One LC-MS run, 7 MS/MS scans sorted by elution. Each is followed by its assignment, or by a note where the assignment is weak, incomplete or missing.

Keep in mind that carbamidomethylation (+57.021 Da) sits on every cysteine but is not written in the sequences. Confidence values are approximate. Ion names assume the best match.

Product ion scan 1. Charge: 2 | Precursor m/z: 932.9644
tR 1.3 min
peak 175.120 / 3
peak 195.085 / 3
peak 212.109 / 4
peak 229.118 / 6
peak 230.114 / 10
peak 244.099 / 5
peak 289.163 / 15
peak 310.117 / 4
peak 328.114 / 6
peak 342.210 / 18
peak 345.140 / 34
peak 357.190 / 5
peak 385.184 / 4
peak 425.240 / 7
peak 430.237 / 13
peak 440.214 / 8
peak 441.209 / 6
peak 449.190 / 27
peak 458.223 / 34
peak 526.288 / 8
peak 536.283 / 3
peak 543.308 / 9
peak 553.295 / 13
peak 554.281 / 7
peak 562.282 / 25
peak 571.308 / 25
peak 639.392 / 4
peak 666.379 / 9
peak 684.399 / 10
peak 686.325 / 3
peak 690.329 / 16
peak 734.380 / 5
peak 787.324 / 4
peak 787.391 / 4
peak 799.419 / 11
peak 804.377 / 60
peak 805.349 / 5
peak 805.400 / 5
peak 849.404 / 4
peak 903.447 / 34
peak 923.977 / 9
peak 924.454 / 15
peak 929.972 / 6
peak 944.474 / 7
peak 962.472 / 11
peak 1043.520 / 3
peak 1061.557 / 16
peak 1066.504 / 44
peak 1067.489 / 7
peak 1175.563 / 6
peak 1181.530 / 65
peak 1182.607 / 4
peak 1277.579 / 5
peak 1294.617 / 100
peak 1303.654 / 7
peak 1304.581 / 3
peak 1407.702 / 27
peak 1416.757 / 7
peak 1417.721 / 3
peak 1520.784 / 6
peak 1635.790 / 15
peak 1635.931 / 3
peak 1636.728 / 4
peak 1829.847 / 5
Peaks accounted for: 175.12 -> y1; 289.16 -> y2; 449.19 -> y3; 562.28 -> y4; 690.33 -> y5; 804.38 -> y6; 903.45 -> y7; 1066.50 -> y8; 1181.53 -> y9; 1294.62 -> y10; 1407.70 -> y11; 1520.78 -> y12; 1635.79 -> y13; 230.11 -> b2; 345.14 -> b3; 458.22 -> b4; 571.31 -> b5; 684.40 -> b6; 799.42 -> b7; 962.47 -> b8; 1061.56 -> b9; 1303.65 -> b11; 1416.76 -> b12; 1277.58 -> y10-NH3; 328.11 -> b3-NH3; 440.21 -> b4-H2O; 553.30 -> b5-H2O; 554.28 -> b5-NH3; 666.38 -> b6-H2O; 944.47 -> b8-H2O; 923.98 -> precursor-H2O++; 924.45 -> precursor-NH3++; 229.12 -> DL internal
Top hit: TQDLILDYVNQLCNR [firm, 99%]
Cleavages seen: 13 of 14; Stretches of unproven order: T1-Q2

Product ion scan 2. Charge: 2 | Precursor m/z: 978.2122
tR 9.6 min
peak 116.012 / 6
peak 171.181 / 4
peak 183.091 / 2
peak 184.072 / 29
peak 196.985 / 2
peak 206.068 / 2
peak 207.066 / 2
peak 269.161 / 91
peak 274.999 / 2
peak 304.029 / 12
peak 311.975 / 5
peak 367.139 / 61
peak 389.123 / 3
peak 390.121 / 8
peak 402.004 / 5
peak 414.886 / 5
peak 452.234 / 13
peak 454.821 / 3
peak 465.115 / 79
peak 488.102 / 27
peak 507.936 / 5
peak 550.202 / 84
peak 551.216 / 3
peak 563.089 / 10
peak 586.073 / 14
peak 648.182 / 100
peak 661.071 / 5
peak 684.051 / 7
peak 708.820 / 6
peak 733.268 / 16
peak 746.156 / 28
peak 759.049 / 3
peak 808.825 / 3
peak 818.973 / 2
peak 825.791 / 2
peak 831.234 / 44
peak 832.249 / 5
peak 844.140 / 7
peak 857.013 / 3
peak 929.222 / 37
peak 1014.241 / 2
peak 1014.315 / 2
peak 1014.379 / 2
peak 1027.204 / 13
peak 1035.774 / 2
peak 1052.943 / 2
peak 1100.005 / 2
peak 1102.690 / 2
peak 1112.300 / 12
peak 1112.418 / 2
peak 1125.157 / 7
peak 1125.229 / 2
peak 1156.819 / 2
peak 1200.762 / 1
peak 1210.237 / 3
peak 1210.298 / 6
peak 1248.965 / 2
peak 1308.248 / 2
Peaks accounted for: -
Top hit: no reliable match

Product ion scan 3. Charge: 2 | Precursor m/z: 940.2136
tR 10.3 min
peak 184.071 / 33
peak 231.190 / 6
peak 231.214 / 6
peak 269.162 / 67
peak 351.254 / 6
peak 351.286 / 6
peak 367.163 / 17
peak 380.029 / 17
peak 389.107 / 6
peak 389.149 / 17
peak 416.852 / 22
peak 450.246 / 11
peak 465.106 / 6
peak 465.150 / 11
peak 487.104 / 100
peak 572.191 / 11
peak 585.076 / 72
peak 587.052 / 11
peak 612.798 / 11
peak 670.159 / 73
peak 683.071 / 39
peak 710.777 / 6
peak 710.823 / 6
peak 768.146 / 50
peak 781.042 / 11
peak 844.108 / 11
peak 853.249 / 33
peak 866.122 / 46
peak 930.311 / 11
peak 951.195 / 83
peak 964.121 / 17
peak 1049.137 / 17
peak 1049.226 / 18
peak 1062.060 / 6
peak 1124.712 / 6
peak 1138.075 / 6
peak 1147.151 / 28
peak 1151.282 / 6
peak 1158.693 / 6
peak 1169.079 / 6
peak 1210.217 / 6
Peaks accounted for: -
Top hit: unidentified

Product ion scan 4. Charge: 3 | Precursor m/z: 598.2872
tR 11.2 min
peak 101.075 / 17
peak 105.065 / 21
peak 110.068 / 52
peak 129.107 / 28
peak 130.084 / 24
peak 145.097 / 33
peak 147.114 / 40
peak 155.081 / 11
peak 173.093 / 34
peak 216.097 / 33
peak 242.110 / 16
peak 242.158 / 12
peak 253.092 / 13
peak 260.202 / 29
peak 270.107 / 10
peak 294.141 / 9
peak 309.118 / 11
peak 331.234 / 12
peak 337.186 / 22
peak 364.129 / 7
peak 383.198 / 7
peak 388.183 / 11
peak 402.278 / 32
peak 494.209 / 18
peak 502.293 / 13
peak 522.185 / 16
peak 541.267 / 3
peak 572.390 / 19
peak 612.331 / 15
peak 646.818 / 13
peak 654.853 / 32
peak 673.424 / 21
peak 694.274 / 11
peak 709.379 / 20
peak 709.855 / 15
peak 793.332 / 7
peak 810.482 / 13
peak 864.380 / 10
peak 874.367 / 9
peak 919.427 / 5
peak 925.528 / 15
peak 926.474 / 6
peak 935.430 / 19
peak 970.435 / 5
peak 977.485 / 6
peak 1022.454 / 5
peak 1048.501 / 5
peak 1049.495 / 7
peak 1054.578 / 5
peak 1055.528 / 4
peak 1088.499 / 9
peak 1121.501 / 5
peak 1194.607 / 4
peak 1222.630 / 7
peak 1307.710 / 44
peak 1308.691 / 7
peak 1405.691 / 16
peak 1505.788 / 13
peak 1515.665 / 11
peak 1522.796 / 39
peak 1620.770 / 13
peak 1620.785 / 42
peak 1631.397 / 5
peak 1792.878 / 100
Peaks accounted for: 147.11 -> y1; 331.23 -> y3; 402.28 -> y4; 673.42 -> y7; 810.48 -> y8; 925.53 -> y9; 1405.69 -> y13; 1620.77 -> y15; 173.09 -> b2; 388.18 -> b4; 130.08 -> y1-NH3; 1194.61 -> y12-H3PO4; 1307.71 -> y13-H3PO4; 1522.80 -> y15-H3PO4; 155.08 -> b2-H2O; 242.11 -> b3-H2O; 1022.45 -> b10-H3PO4; 1515.67 -> b15-H2O; 145.10 -> a2
Top hit: ATSQIS(ph)AEDHTAVAALK [good, 95%]
Cleavages seen: 8 of 16; Stretches of unproven order: A1-T2, S3-Q4, I5-E8, T11-V13, A15-L16

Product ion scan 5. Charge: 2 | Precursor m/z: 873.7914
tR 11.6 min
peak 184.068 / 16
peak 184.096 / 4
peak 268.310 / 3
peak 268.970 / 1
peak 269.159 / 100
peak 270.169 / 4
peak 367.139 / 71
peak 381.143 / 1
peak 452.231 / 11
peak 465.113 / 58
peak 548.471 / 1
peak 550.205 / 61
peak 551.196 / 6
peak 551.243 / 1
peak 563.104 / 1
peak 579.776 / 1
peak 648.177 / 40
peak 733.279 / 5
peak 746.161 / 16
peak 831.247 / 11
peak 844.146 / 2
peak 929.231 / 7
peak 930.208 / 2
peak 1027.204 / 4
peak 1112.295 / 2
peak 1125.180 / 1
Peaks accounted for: -
Top hit: no peptide assigned

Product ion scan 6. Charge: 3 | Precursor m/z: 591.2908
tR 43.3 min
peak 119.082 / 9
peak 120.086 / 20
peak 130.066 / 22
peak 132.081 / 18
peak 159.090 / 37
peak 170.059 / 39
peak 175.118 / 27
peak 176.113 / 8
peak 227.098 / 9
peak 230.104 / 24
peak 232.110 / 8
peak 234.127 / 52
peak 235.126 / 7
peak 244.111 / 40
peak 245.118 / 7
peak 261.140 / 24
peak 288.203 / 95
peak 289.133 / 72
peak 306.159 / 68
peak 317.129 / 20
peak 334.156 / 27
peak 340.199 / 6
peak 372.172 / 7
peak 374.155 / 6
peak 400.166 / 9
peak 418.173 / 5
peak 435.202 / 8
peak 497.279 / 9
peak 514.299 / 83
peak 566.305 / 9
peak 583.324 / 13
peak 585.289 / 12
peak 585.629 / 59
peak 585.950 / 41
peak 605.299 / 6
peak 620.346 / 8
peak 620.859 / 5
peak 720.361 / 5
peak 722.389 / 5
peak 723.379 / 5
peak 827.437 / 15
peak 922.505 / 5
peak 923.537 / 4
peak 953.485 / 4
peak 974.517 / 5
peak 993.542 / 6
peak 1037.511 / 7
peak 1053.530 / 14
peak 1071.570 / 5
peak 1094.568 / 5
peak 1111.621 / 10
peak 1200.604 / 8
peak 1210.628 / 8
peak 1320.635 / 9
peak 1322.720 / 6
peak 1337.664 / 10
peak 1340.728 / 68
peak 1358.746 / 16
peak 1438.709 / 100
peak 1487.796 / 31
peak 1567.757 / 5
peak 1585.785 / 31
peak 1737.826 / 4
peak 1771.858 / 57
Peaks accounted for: 175.12 -> y1; 288.20 -> y2; 514.30 -> y4; 1037.51 -> y8; 605.30 -> y10++; 1337.66 -> y11; 1438.71 -> y12; 1585.79 -> y13; 334.16 -> b2; 435.20 -> b3; 497.28 -> y4-NH3; 583.32 -> y5-H3PO4; 1111.62 -> y10-H3PO4; 1320.64 -> y11-NH3; 620.35 -> y11-H3PO4++; 1340.73 -> y12-H3PO4; 1487.80 -> y13-H3PO4; 1567.76 -> y13-H2O; 306.16 -> a2; 585.29 -> precursor-H2O+++; 1771.86 -> precursor; 159.09 -> Imm-W
Top hit: WFTQTASLRS(ph)PEIR [good, 95%]
Cleavages seen: 8 of 13; Stretches of unproven order: T5-A6, S7-S10, P11-E12

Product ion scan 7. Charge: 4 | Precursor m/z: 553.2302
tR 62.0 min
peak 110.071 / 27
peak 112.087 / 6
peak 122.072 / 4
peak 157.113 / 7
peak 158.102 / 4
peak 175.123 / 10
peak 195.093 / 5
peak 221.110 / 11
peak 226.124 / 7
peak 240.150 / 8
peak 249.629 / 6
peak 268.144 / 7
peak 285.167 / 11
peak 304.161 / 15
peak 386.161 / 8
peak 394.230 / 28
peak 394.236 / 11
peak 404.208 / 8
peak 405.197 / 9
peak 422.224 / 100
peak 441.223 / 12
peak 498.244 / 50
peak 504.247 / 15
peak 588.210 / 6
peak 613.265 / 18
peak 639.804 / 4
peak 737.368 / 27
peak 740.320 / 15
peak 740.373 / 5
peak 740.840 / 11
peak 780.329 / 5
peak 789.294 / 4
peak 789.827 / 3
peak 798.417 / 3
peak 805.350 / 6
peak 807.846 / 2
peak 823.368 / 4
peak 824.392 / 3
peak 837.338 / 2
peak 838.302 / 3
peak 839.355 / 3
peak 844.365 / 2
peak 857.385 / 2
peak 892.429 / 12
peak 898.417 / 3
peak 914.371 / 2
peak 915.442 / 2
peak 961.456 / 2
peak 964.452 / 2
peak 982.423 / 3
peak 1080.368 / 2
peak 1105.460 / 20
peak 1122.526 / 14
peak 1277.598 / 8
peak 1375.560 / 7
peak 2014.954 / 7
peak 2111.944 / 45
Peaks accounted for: 304.16 -> y2; 441.22 -> y3; 221.11 -> y3++; 498.24 -> y4; 249.63 -> y4++; 613.27 -> y5; 838.30 -> y13++; 285.17 -> b2; 422.22 -> b3; 737.37 -> b6; 892.43 -> y8-H3PO4; 1375.56 -> y11-H3PO4; 914.37 -> y15-H3PO4++; 268.14 -> b2-NH3; 404.21 -> b3-H2O; 405.20 -> b3-NH3; 1122.53 -> b9-H3PO4; 807.85 -> b13-H3PO4++; 394.23 -> a3; 110.07 -> Imm-H; 112.09 -> Imm-R-NH3
Top hit: RQHISDCRS(ph)PS(ph)LDGHER [firm, 98%]
Cleavages seen: 8 of 16; Stretches of unproven order: R1-Q2, S5-D6, C7-L12, E16-R17

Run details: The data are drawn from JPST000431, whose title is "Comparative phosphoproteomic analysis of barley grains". Recorded for this sample: organism: Hordeum vulgare; material: seed embryo; extract: phosphopeptide enrichment (HAMMOC). Peptides were produced with trypsin as the protease. Spectra were acquired on TripleTOF 5600.